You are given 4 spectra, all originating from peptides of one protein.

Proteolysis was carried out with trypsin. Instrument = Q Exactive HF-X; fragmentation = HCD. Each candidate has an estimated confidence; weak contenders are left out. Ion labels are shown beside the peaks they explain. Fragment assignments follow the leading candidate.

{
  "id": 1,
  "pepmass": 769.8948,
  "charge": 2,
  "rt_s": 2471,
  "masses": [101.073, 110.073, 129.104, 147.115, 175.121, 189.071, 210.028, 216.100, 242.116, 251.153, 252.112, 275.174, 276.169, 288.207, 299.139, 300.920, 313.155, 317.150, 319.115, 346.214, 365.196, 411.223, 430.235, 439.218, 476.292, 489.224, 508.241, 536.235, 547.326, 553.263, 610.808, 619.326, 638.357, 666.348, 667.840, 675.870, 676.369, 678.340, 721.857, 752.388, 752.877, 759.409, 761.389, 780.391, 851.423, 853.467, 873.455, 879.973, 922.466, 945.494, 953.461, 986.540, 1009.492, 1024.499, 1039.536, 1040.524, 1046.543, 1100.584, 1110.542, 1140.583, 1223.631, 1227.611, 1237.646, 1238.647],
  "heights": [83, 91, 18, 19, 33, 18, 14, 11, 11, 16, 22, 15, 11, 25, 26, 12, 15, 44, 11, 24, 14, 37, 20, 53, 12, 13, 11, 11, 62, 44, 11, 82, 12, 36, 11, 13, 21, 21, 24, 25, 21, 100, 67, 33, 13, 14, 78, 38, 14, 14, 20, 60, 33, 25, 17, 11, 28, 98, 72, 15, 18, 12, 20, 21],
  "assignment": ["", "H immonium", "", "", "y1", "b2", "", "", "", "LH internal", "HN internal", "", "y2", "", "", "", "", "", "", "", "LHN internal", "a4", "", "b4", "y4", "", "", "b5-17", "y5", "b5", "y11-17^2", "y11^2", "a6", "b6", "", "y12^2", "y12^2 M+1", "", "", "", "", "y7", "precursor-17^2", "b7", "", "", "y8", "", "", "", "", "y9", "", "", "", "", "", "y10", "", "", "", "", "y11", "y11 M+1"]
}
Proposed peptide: GMLHNLNPDASITR
ID confidence: 90%

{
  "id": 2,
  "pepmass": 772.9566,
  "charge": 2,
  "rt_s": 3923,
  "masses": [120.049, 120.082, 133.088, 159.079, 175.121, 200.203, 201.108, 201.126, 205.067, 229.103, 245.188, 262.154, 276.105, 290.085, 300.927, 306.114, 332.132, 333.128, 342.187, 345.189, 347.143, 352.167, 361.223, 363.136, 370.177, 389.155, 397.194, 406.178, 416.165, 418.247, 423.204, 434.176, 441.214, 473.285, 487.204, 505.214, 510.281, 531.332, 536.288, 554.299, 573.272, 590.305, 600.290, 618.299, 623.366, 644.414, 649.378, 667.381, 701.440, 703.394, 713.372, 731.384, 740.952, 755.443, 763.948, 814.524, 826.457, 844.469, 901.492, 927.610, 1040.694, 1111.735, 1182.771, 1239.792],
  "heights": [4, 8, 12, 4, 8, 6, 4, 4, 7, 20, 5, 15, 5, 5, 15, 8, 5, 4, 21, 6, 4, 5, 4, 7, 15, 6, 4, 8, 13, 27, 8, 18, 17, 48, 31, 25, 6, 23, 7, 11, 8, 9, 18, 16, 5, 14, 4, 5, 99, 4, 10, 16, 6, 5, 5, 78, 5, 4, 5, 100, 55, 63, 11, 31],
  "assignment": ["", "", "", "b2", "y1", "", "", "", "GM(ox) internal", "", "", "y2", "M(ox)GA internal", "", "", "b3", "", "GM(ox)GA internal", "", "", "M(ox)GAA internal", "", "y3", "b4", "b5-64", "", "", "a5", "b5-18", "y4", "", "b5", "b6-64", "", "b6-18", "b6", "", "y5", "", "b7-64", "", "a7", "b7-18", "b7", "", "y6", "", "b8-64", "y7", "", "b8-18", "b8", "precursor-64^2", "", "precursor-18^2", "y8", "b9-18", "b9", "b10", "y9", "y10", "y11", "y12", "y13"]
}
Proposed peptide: TGM(ox)GAAILLGILGVSR
ID confidence: 99%

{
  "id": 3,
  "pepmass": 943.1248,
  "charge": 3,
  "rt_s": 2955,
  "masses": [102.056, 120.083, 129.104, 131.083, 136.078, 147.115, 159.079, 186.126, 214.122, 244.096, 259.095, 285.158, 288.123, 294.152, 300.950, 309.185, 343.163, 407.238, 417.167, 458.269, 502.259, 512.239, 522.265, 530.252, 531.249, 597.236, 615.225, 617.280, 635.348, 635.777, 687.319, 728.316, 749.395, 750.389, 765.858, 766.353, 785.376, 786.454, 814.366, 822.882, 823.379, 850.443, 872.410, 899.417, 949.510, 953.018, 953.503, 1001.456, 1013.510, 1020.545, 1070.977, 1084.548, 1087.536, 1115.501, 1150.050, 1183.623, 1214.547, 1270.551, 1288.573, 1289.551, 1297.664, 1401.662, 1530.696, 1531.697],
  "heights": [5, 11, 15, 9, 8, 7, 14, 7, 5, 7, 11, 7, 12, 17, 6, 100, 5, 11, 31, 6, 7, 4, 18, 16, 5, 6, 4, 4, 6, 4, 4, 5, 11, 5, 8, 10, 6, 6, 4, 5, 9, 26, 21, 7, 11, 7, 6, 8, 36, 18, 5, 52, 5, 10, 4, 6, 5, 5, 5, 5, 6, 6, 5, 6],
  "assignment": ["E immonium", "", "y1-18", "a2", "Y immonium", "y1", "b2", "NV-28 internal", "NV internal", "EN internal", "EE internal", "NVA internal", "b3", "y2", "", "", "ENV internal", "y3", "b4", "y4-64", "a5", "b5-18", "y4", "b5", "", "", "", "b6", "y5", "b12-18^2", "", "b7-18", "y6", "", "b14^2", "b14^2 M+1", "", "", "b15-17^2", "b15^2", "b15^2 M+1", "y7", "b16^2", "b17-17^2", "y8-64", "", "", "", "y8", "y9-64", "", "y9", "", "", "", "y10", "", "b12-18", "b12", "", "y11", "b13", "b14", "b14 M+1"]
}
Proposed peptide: SAEEISEKPDDSLENVAYTNIDIM(ox)K
ID confidence: 99%

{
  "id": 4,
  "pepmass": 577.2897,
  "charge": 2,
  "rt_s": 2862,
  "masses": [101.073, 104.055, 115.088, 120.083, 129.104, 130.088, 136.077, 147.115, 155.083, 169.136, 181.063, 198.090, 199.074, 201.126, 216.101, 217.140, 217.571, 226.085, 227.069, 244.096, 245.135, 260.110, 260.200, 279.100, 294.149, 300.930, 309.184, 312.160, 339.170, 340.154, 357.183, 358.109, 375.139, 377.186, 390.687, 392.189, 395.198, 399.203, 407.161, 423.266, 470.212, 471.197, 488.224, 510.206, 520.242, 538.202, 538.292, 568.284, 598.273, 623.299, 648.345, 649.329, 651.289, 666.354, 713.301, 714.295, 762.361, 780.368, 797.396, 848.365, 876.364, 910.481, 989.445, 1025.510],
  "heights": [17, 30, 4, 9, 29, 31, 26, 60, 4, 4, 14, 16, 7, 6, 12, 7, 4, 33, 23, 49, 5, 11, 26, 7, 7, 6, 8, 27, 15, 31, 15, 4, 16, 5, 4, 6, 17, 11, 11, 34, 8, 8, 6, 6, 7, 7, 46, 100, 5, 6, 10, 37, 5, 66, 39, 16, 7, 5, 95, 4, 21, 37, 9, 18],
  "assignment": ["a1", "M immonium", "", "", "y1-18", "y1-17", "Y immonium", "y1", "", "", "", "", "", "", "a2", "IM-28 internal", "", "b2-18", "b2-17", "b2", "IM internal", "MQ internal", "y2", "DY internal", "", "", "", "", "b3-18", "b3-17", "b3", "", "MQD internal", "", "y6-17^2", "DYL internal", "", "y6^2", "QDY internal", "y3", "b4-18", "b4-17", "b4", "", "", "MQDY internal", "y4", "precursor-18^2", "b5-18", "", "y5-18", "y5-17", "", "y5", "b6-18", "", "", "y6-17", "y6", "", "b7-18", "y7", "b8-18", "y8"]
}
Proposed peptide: QDIMQDYLK
ID confidence: 99%

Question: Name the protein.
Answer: Tyrosine-protein phosphatase (RAK27_10995, A0AAW9K7F6, Carnobacterium maltaromaticum).

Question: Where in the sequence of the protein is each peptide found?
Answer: SAEEISEKPDDSLENVAYTNIDIMK (60-84), GMLHNLNPDASITR (95-108), TGMGAAILLGILGVSR (152-167), QDIMQDYLK (168-176).

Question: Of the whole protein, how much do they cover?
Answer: The protein has 254 residues and they cover 64 of them (25%).